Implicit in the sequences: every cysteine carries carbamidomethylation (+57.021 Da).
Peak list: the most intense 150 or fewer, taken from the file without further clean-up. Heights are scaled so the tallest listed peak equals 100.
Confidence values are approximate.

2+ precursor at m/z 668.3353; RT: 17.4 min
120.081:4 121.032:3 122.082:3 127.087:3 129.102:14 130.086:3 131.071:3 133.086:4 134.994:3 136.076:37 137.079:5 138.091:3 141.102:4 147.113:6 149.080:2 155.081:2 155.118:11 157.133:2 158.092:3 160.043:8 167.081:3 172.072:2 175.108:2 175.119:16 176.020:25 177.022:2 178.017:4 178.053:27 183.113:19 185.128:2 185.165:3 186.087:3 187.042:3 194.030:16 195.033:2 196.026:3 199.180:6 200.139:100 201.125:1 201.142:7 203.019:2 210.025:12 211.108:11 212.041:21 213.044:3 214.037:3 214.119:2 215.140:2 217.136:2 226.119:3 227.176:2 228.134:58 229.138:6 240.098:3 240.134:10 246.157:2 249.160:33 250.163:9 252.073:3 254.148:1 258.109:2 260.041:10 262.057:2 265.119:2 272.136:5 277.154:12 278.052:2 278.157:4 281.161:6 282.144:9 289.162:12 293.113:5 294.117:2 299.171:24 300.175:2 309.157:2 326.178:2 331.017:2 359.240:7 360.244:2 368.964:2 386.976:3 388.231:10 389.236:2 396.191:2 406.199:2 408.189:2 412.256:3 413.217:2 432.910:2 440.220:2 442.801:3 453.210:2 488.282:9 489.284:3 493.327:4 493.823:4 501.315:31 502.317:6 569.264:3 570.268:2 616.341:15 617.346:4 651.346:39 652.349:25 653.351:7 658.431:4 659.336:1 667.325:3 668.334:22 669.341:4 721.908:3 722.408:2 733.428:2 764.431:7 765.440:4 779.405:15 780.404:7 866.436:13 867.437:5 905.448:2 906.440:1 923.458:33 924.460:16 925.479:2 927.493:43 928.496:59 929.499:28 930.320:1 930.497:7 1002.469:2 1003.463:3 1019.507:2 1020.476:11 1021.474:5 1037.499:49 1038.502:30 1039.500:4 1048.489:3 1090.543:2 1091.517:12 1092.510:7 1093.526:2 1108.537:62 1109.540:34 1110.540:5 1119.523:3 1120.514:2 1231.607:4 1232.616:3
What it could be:
1) NLANGSYDLVNR (near certain, 99%)
Calculated mass: 1334.6579 Da
Mass error: -1.4 ppm
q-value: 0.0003
Order not shown by the fragments: N1-L2
Identified fragments: 136.076 [Imm-Y] | 137.079 [Imm-Y M+1] | 157.133 [int. LA-28] | 158.092 [y(1)-17] | 172.072 [int. NG] | 175.119 [y(1)] | 185.128 [int. LA] | 186.087 [int. AN] | 200.139 [a(2)] | 201.142 [a(2) M+1] | 211.108 [b(2)-17] | 214.119 [int. VN] | 228.134 [b(2)] | 229.138 [b(2) M+1] | 272.136 [y(2)-17] | 281.161 [b(3)-18] | 282.144 [b(3)-17] | 289.162 [y(2)] | 299.171 [b(3)] | 300.175 [b(3) M+1] | 388.231 [y(3)] | 389.236 [y(3) M+1] | 396.191 [b(4)-17] | 413.217 [b(4)] | 453.210 [b(5)-17] | 501.315 [y(4)] | 502.317 [y(4) M+1] | 616.341 [y(5)] | 617.346 [y(5) M+1] | 659.336 [parent-18^2+] | 668.334 [parent^2+] | 779.405 [y(6)] | 780.404 [y(6) M+1] | 866.436 [y(7)] | 867.437 [y(7) M+1] | 905.448 [y(8)-18] | 923.458 [y(8)] | 924.460 [y(8) M+1] | 1020.476 [y(9)-17] | 1021.474 [y(9)-17 M+1] | 1037.499 [y(9)] | 1038.502 [y(9) M+1] | 1039.500 [y(9) M+2] | 1091.517 [y(10)-17] | 1108.537 [y(10)] | 1109.540 [y(10) M+1] | 1110.540 [y(10) M+2]

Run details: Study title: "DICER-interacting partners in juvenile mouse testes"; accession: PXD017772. The sample comes from Mus musculus. Recorded for this sample: material: testis lysate; time: 17-18 days postpartum; treatment: anti-DICER immunoprecipitation; extract: immunoprecipitate, on-bead trypsin digest. The peptides result from digestion with trypsin. Peptides were fragmented with HCD and the spectra were recorded on Q Exactive HF-X.